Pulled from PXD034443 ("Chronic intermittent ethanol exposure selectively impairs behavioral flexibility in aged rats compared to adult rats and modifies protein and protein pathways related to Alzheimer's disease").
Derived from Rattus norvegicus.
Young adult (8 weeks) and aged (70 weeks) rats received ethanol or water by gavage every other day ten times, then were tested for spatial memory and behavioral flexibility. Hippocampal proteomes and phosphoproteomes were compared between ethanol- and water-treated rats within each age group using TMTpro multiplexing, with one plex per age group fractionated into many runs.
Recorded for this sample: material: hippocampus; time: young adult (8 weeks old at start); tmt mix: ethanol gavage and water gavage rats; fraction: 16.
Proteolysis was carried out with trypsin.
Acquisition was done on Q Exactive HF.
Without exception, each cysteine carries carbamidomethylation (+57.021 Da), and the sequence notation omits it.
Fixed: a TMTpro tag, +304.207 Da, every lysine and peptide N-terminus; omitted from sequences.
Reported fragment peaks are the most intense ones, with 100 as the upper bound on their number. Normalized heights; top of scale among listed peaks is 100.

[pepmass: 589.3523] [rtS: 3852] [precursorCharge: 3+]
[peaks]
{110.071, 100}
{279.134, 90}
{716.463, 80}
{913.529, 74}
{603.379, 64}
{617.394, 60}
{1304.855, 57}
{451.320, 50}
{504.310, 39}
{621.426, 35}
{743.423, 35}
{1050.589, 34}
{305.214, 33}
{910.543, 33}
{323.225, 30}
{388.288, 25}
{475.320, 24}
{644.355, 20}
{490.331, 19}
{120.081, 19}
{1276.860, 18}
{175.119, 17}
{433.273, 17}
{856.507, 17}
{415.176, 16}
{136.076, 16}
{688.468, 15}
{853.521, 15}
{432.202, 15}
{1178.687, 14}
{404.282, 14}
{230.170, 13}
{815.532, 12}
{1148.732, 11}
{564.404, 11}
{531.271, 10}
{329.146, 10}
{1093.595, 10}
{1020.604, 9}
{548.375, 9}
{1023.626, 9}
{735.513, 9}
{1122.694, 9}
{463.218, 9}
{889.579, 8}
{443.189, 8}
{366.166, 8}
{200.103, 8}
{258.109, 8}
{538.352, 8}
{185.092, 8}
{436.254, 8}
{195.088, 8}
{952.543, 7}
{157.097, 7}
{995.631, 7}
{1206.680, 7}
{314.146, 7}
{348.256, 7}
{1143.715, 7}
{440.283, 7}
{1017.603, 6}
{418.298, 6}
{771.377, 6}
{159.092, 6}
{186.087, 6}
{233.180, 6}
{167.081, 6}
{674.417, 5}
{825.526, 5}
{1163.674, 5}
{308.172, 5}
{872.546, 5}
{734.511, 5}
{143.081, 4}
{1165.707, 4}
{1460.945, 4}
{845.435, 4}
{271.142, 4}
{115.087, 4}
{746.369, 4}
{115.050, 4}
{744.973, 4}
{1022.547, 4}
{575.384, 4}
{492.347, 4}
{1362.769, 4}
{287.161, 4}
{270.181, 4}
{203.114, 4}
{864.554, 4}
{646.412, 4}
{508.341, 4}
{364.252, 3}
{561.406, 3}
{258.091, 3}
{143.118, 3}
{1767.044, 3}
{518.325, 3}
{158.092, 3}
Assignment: VAQIHGIVLVPCR [firm, 99%]
Chemical formula: C73[13C]7H137N21[15N]2O19S; Explained intensity: 44%; Order not fixed by the main ion series: P11-C12
Annotated peaks:
110.071 → imm(H)
158.092 → y1-NH3
175.119 → y1
270.181 → int(GIV)
305.214 → cleaved tag
308.172 → int(IHG)
404.282 → b1
415.176 → y3-NH3
432.202 → y3
475.320 → b2
531.271 → y4
575.384 → a3
603.379 → b3
644.355 → y5
688.468 → a4
716.463 → b4
743.423 → y6
825.526 → a5
853.521 → b5
856.507 → y7
910.543 → b6
913.529 → y8
995.631 → a7
1023.626 → b7
1050.589 → y9
1122.694 → b8
1163.674 → y10
1362.769 → y12